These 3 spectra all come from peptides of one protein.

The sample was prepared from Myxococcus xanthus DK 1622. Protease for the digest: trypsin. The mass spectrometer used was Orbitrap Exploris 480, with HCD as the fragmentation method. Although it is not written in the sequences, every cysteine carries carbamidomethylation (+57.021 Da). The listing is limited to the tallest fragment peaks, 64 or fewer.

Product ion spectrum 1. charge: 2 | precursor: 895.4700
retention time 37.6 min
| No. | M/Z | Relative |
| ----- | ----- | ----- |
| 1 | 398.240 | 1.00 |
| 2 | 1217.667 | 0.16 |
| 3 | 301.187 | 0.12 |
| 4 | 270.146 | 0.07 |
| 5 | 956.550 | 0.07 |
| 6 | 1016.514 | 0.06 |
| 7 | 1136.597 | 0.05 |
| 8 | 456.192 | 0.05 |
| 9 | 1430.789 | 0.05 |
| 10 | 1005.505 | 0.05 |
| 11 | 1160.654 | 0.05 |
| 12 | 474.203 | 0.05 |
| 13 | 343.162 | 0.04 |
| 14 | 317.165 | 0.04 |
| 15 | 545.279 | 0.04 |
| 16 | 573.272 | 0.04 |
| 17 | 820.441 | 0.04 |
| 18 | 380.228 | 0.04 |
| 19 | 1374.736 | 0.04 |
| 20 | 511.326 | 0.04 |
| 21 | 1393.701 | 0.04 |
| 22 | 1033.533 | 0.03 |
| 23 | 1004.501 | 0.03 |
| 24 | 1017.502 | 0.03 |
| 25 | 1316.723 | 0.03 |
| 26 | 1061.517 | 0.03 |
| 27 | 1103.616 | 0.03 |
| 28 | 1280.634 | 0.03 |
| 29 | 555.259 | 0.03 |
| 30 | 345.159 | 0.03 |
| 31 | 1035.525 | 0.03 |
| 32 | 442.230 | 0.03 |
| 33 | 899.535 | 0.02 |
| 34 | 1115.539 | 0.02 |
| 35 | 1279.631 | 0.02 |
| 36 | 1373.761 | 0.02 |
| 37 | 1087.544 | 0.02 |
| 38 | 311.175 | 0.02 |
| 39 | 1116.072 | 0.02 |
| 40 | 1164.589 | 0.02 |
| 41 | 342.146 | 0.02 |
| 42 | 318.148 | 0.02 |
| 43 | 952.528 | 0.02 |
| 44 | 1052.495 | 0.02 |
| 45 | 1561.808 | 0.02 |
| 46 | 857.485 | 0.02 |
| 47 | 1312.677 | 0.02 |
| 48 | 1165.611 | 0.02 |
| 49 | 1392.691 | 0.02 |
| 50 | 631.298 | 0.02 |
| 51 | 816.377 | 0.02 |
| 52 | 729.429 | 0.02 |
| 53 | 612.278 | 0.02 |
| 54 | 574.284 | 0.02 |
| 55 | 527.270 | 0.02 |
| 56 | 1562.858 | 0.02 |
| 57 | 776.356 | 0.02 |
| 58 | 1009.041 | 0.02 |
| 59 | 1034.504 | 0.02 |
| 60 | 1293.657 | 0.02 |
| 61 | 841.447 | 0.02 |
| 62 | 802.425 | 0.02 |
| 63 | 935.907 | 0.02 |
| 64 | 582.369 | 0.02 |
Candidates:
1) EVMGGVGGFGGLFALPPGK [very high]
Peaks accounted for:
mz,ion
301.187,y3 +PGK
398.240,y4 +P
511.326,y5 +L
582.369,y6 +A
729.429,y7 +F
899.535,y9 +GL
956.550,y10 +G
1103.616,y11 +F
1160.654,y12 +G
1217.667,y13 +G
1316.723,y14 +V
1373.761,y15 +G
1430.789,y16 +G
1561.808,y17 +M
474.203,b5
573.272,b6 +V
1061.517,b12
1279.631,b14 +FA
1392.691,b15 +L
380.228,y4-H2O
342.146,b3-H2O
456.192,b5-H2O
555.259,b6-H2O
612.278,b7-H2O
816.377,b9-H2O
545.279,a6
345.159,int(VMGG)
1280.634,b14 M+1

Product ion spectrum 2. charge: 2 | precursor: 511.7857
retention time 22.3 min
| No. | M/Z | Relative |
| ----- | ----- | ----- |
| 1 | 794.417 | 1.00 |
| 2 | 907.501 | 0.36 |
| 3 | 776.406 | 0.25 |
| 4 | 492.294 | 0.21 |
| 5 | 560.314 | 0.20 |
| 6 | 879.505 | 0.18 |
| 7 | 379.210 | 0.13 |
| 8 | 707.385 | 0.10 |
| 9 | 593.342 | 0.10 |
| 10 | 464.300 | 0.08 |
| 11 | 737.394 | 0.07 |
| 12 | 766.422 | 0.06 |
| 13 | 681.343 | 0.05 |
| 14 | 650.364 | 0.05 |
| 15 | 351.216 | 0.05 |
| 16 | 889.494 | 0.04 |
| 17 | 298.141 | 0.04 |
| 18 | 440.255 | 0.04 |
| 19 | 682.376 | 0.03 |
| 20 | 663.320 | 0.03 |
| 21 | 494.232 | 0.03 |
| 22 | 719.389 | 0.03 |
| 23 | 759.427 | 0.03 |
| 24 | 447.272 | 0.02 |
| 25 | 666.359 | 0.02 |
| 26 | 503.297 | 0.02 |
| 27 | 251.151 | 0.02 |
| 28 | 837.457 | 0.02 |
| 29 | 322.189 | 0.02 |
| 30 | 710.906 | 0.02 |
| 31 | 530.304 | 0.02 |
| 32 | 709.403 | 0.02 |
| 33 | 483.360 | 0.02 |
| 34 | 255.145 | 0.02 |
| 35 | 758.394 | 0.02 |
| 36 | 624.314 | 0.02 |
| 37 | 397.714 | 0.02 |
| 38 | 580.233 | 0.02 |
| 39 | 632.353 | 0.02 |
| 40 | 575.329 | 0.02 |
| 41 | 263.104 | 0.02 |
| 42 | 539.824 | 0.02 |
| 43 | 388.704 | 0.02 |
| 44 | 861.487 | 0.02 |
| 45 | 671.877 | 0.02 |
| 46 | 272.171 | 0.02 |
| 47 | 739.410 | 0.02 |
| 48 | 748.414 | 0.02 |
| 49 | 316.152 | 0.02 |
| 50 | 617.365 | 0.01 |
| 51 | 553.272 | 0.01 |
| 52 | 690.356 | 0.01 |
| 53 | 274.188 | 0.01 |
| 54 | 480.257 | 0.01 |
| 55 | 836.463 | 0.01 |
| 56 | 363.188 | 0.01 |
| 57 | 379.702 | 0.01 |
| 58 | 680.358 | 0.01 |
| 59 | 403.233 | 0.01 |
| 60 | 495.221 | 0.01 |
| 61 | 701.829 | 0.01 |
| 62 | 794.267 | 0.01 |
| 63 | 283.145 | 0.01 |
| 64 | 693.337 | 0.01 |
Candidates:
1) GLAHITGSGIP [very high]
Peaks accounted for:
mz,ion
379.210,b4
492.294,b5 +I
593.342,b6 +T
650.364,b7 +G
737.394,b8 +S
794.417,b9 +G
397.714,b9++
907.501,b10 +I
575.329,b6-H2O
632.353,b7-H2O
719.389,b8-H2O
776.406,b9-H2O
388.704,b9-H2O++
889.494,b10-H2O
351.216,a4
464.300,a5
709.403,a8
766.422,a9
879.505,a10
251.151,int(HI)
322.189,int(LAH)

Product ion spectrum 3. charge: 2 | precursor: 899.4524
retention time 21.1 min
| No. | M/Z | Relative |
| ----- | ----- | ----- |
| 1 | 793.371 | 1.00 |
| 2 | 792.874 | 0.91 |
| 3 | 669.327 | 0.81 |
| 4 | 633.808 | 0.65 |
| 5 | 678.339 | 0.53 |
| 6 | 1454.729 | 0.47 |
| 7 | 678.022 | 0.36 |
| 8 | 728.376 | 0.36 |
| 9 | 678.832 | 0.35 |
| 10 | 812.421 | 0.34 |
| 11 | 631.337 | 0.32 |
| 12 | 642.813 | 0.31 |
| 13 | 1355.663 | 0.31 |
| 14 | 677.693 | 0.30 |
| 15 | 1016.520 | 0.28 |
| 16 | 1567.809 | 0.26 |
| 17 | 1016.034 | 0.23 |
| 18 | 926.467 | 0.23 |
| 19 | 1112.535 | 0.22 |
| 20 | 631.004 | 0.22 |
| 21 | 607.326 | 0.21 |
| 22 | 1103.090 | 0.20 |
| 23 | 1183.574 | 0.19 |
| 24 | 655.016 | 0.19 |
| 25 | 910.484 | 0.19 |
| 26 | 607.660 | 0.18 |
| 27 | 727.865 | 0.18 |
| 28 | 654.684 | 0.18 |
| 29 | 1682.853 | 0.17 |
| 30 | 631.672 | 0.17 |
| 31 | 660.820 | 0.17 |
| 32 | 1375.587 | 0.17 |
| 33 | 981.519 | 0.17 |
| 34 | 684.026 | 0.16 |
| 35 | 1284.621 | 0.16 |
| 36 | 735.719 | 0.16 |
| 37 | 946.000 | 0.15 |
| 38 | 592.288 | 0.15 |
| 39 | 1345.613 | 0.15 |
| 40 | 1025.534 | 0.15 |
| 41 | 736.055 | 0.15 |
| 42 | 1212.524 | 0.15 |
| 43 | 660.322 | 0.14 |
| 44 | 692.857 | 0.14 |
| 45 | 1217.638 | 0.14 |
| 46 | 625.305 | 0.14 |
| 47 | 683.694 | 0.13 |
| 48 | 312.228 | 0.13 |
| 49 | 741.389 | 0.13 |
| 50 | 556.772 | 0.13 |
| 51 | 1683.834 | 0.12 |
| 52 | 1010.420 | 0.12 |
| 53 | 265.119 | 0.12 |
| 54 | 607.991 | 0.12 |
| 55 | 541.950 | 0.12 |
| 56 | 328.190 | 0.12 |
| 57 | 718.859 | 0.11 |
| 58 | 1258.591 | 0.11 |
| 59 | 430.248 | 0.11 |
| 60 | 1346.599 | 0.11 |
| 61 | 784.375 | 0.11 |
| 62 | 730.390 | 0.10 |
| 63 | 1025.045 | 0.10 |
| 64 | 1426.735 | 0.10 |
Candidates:
1) EVGRVEAGQGEATAVIDP [very high]
Peaks accounted for:
mz,ion
741.389,b7
926.467,b9 +GQ
1112.535,b11 +GE
556.772,b11++
1183.574,b12 +A
592.288,b12++
1284.621,b13 +T
642.813,b13++
1355.663,b14 +A
678.339,b14++
1454.729,b15 +V
727.865,b15++
1567.809,b16 +I
1682.853,b17 +D
633.808,b13-H2O++
669.327,b14-H2O++
718.859,b15-H2O++
1426.735,a15
328.190,int(VID)

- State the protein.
  Phosphoribosylformylglycinamidine cyclo-ligase (purM, Q1D8V5).

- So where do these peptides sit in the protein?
  EVMGGVGGFGGLFALPPGK (33-51), GLAHITGSGIP (243-253), EVGRVEAGQGEATAVIDP (328-345).

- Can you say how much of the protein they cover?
  Coverage: 48 of 345 residues, 14%.